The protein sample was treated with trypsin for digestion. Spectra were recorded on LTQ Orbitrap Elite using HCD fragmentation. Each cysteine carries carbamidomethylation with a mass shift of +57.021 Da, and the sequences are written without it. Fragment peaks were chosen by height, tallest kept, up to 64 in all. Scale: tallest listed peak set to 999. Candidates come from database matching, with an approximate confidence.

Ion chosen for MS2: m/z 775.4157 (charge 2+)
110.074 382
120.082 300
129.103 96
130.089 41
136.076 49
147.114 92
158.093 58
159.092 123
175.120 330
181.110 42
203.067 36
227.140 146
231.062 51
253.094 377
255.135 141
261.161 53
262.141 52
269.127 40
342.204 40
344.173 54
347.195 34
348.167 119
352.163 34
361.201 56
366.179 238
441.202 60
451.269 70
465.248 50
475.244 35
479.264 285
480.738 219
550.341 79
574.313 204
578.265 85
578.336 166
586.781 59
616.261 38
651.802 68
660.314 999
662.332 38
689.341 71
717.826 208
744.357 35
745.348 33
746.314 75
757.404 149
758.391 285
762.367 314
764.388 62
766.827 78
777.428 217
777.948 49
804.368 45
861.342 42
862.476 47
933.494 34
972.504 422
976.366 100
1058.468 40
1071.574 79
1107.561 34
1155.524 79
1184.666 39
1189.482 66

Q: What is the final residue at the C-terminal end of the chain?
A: K (lysine).

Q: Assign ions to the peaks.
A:
147.114,y1
262.141,y2
762.367,y7
972.504,y9
1071.574,y10
1184.666,y11
253.094,b2
366.179,b3
479.264,b4
578.336,b5
129.103,y1-18
130.089,y1-17
744.357,y7-18
348.167,b3-18
451.269,a4
550.341,a5
342.204,internal DLL
616.261,internal PSNTTD
110.074,imm. H

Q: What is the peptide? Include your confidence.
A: HDLLVPLPSNTTDK
Probability: 99%
Looks chimeric with: DDFPDRDDVNWR [z=2] - y1 175.120, b2 231.062, y2 361.201, y3 475.244, y4 574.313, y5 689.341, b6 746.314, y6 804.368, b7 861.342, b8 976.366, b10 1189.482